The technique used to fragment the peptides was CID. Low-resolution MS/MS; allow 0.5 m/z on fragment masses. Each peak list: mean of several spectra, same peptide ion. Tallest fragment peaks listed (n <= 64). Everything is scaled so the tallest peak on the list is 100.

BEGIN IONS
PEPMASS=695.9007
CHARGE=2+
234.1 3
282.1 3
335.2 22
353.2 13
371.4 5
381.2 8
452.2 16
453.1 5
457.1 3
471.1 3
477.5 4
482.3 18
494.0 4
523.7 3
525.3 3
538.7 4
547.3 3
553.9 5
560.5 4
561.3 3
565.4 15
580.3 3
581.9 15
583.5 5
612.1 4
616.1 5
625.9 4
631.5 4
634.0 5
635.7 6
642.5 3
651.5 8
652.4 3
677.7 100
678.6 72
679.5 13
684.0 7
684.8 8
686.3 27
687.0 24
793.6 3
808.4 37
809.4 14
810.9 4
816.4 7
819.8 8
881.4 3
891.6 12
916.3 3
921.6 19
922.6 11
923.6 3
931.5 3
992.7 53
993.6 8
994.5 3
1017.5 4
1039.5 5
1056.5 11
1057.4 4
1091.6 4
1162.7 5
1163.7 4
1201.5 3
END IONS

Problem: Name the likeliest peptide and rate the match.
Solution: EVGIALLNVFTSK
Conf.: 99%
Competing matches: n/a

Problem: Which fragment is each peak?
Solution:
234.1,y2
335.2,y3
381.2,b4-H2O
452.2,b5-H2O or y8-H2O++
482.3,y4
565.4,b6-H2O
581.9,y11++
583.5,b6
631.5,y12++
687.0,precursor-H2O++
808.4,y7
809.4,y7 isotope
891.6,b9-H2O
921.6,y8
922.6,y8 isotope
992.7,y9
993.6,y9 isotope
1039.5,b10-NH3
1056.5,b10
1057.4,b10 isotope
1162.7,y11

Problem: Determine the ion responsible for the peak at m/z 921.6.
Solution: mz=921.6; ion=y8; description=the last 8 residues (LLNVFTSK), charge 1+